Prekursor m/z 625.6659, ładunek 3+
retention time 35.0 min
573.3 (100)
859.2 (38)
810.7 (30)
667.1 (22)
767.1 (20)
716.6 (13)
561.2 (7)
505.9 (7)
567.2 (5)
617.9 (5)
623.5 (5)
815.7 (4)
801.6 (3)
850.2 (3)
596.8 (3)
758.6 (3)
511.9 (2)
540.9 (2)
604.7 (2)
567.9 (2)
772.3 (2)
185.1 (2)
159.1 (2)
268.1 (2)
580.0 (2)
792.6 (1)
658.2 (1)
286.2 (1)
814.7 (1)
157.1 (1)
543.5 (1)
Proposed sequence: SAPSTVSSSYKRHLGAAR
Estimated probability: 0.90
Mods: none; Explained intensity: 83%; Protein match: Neurofilament medium polypeptide (NEFM, A0A6J0SBA8); Species: Pogona vitticeps; Observed mass: 1873.976 Da
Peak assignments:
511.9 → y14^3+
540.9 → y15^3+
573.3 → y16^3+
596.8 → y17^3+
623.5 → y11^2+
667.1 → y12^2+
716.6 → y13^2+
767.1 → y14^2+
801.6 → y15-H2O^2+
810.7 → y15^2+
815.7 → b16^2+
859.2 → y16^2+

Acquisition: The sample analysed here came from Pogona vitticeps. The digestion used trypsin. Instrument = Orbitrap Fusion Lumos. Low-resolution MS/MS; allow 0.5 m/z on fragment masses.